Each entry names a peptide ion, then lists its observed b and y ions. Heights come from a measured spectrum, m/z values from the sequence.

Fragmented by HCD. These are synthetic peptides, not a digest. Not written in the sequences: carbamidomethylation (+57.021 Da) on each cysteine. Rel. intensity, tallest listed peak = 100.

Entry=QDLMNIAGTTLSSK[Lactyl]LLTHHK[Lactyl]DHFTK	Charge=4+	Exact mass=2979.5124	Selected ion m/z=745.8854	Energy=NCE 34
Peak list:
147.113 [12] = y1
244.093 [27] = b2
248.160 [11] = y2
283.148 [6] = y6³⁺
357.177 [40] = b3
395.229 [15] = y3
488.217 [5] = b4
492.749 [3] = y7²⁺
532.288 [34] = y4
561.278 [5] = y8²⁺
579.309 [4] = y13³⁺
602.260 [37] = b5
608.320 [4] = y14³⁺
611.802 [5] = y9²⁺
647.315 [11] = y5
668.344 [7] = y10²⁺
715.344 [22] = b6
724.886 [23] = y11²⁺
824.944 [15] = y12²⁺
847.431 [15] = y6
868.460 [32] = y13²⁺
911.976 [100] = y14²⁺
968.518 [45] = y15²⁺
984.490 [22] = y7
1019.042 [26] = y16²⁺
1045.498 [3] = b10
1067.552 [8] = b19²⁺
1069.566 [7] = y17²⁺
1098.076 [35] = y18²⁺
1121.549 [21] = y8
1133.595 [24] = y19²⁺
1222.596 [26] = y9
1335.680 [14] = y10
1448.765 [11] = y11
1822.945 [3] = y14

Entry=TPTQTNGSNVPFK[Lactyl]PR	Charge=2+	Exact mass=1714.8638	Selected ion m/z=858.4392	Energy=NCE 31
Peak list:
175.119 [9] = y1
199.108 [24] = b2
272.172 [54] = y2
300.155 [7] = b3
428.214 [17] = b4
472.288 [15] = y3
529.262 [17] = b5
594.312 [1] = y10²⁺
619.356 [4] = y4
643.305 [4] = b6
644.836 [2] = y11²⁺
700.326 [5] = b7
716.409 [100] = y5
722.857 [1] = b13²⁺
759.389 [5] = y13²⁺
787.358 [3] = b8
807.915 [7] = y14²⁺
815.477 [11] = y6
901.401 [5] = b9
929.520 [13] = y7
1000.469 [8] = b10
1016.552 [13] = y8
1073.574 [27] = y9
1097.522 [2] = b11
1187.617 [35] = y10
1288.664 [22] = y11
1416.723 [4] = y12
1444.707 [2] = b13
1517.771 [12] = y13

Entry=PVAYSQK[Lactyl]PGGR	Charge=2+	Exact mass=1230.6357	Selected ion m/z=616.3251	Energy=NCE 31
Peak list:
175.119 [84] = y1
197.128 [33] = b2
232.140 [3] = y2
268.166 [33] = b3
289.162 [18] = y3
386.215 [41] = y4
401.214 [1] = y7²⁺
423.721 [7] = b7²⁺
431.229 [7] = b4
472.248 [100] = b8²⁺
518.261 [21] = b5
518.265 [21] = y9²⁺
586.331 [14] = y5
646.320 [4] = b6
714.389 [15] = y6
801.421 [28] = y7
964.485 [27] = y8
1134.590 [12] = y10

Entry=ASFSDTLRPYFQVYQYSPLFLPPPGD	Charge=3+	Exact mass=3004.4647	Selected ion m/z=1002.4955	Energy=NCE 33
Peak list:
159.076 [2] = b2
191.066 [1] = y2
288.119 [36] = y3
306.145 [1] = b3
385.172 [87] = y4
393.177 [1] = b4
482.225 [100] = y5
488.248 [1] = b9²⁺
595.309 [1] = y6
707.344 [4] = b12²⁺
756.878 [4] = b13²⁺
838.409 [2] = b14²⁺
878.437 [15] = b8
902.439 [1] = b15²⁺
1027.486 [1] = b17²⁺
1138.553 [4] = b10
1285.621 [5] = b11
1413.680 [8] = b12
1512.748 [12] = b13
1675.812 [5] = b14
1803.870 [3] = b15
1966.933 [1] = b16

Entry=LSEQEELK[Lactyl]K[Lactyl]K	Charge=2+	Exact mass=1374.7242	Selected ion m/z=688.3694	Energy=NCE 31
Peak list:
147.113 [32] = y1
201.123 [6] = b2
330.166 [100] = b3
347.229 [49] = y2
515.259 [1] = b8²⁺
523.790 [1] = y7²⁺
547.345 [6] = y3
587.267 [1] = b5
631.827 [3] = y9²⁺
660.429 [5] = y4
716.310 [1] = b6
789.472 [5] = y5
829.394 [1] = b7
918.514 [9] = y6
1046.573 [3] = y7
1175.615 [5] = y8
1262.647 [4] = y9

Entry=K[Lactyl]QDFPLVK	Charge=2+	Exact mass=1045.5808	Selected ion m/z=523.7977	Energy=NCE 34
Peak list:
147.113 [77] = y1
246.181 [56] = y2
329.182 [55] = b2
344.669 [4] = b5²⁺
359.265 [8] = y3
444.209 [50] = b3
456.318 [100] = y4
591.277 [48] = b4
603.386 [57] = y5
688.330 [13] = b5
718.413 [99] = y6
801.414 [14] = b6
846.472 [42] = y7
900.483 [2] = b7

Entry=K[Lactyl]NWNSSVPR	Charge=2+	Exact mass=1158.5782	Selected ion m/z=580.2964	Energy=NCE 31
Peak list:
175.119 [100] = y1
272.172 [61] = y2
315.166 [39] = b2
330.177 [1] = y6²⁺
423.217 [4] = y7²⁺
458.272 [17] = y4
480.238 [1] = y8²⁺
493.241 [1] = b8²⁺
501.246 [15] = b3
545.304 [45] = y5
615.289 [4] = b4
659.347 [40] = y6
702.321 [5] = b5
845.426 [62] = y7
959.469 [43] = y8

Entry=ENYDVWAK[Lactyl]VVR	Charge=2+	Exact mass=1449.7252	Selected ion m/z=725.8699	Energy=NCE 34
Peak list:
175.119 [33] = y1
244.093 [24] = b2
274.187 [8] = y2
373.256 [9] = y3
407.156 [2] = b3
522.183 [4] = b4
573.372 [16] = y4
644.409 [42] = y5
830.488 [100] = y6
929.557 [33] = y7
1044.584 [47] = y8
1207.647 [21] = y9

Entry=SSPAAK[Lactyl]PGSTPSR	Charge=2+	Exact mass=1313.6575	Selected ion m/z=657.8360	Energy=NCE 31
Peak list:
175.071 [4] = b2
175.119 [17] = y1
262.151 [1] = y2
272.124 [3] = b3
343.161 [6] = b4
359.204 [5] = y3
414.198 [7] = b5
428.214 [1] = b9²⁺
451.241 [4] = y8²⁺
460.251 [2] = y4
486.759 [1] = y9²⁺
522.278 [1] = y10²⁺
547.283 [1] = y5
570.804 [36] = y11²⁺
604.305 [3] = y6
614.314 [8] = b6
614.320 [8] = y12²⁺
701.358 [100] = y7
711.367 [1] = b7
855.421 [1] = b9
901.474 [16] = y8
956.468 [1] = b10
972.511 [14] = y9
1043.548 [6] = y10
1053.521 [1] = b11
1140.553 [1] = b12
1140.601 [5] = y11
1227.633 [1] = y12

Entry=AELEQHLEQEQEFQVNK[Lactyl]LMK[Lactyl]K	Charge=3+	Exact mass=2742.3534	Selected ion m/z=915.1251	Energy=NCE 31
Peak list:
147.113 [59] = y1
201.087 [36] = b2
314.171 [20] = b3
347.229 [56] = y2
411.211 [26] = b7²⁺
443.214 [7] = b4
478.269 [56] = y3
502.794 [6] = y7²⁺
539.762 [7] = b9²⁺
571.272 [5] = b5
591.353 [42] = y4
604.283 [4] = b10²⁺
640.358 [18] = y9²⁺
668.312 [36] = b11²⁺
708.331 [15] = b6
732.834 [9] = b12²⁺
791.470 [29] = y5
821.415 [22] = b7
833.429 [5] = y12²⁺
897.459 [72] = y13²⁺
905.512 [100] = y6
919.931 [6] = b15²⁺
1004.581 [25] = y7
1077.011 [14] = b17²⁺
1078.516 [43] = b9
1132.639 [22] = y8
1133.553 [2] = b18²⁺
1199.073 [4] = b19²⁺
1207.559 [47] = b10
1279.708 [19] = y9
1335.618 [5] = b11
1408.750 [13] = y10
1464.660 [27] = b12
1536.809 [8] = y11
1611.729 [7] = b13
1665.852 [3] = y12
1739.787 [1] = b14

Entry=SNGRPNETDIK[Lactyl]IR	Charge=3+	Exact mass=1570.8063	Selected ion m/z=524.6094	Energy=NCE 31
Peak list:
175.119 [100] = y1
202.082 [15] = b2
244.663 [1] = y3²⁺
259.104 [1] = b3
288.203 [17] = y2
301.205 [8] = y4²⁺
358.719 [1] = y5²⁺
378.175 [5] = b7²⁺
409.243 [3] = y6²⁺
415.205 [4] = b4
488.319 [28] = y3
601.403 [29] = y4
685.873 [49] = y11²⁺
699.355 [1] = b12²⁺
716.430 [34] = y5
742.894 [17] = y12²⁺
755.343 [8] = b7
817.478 [8] = y6
971.418 [9] = b9
1060.563 [1] = y8
1084.502 [1] = b10
1157.616 [1] = y9

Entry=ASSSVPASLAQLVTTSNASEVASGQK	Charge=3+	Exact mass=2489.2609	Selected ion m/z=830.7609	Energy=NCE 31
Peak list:
147.113 [90] = y1
159.076 [100] = b2
246.108 [5] = b3
275.171 [23] = y2
332.193 [6] = y3
333.140 [30] = b4
359.690 [8] = y7²⁺
419.225 [36] = y4
432.209 [53] = b5
490.262 [87] = y5
529.262 [2] = b6
600.299 [50] = b7
640.310 [2] = y13²⁺
687.331 [4] = b8
800.415 [15] = b9
805.405 [68] = y8
845.934 [12] = y17²⁺
876.442 [18] = y9
945.992 [3] = y19²⁺
981.511 [14] = y20²⁺
990.485 [48] = y10
999.511 [11] = b11
1030.037 [20] = y21²⁺
1077.517 [20] = y11
1166.603 [4] = y24²⁺
1178.565 [25] = y12
1279.612 [49] = y13
1378.681 [10] = y14
1491.765 [23] = y15

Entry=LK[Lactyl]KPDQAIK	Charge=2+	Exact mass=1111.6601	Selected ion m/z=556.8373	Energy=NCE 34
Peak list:
147.113 [22] = y1
260.197 [8] = y2
314.207 [41] = b2
327.695 [2] = b5²⁺
331.234 [5] = y3
336.190 [1] = y6²⁺
391.724 [3] = b6²⁺
400.237 [7] = y7²⁺
427.243 [4] = b7²⁺
442.302 [2] = b3
459.293 [15] = y4
483.785 [1] = b8²⁺
500.295 [24] = y8²⁺
539.355 [1] = b4
574.320 [7] = y5
654.382 [7] = b5
671.372 [100] = y6
782.441 [6] = b6
799.467 [79] = y7
853.478 [14] = b7
966.562 [5] = b8
999.583 [9] = y8

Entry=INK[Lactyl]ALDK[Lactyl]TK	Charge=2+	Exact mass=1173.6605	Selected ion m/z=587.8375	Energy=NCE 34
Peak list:
147.113 [9] = y1
228.134 [18] = b2
248.160 [14] = y2
428.250 [31] = b3
448.277 [24] = y3
474.274 [12] = y7²⁺
499.287 [5] = b4
531.295 [5] = y8²⁺
563.304 [36] = y4
612.372 [1] = b5
676.388 [68] = y5
747.425 [100] = y6
947.541 [58] = y7
1061.584 [36] = y8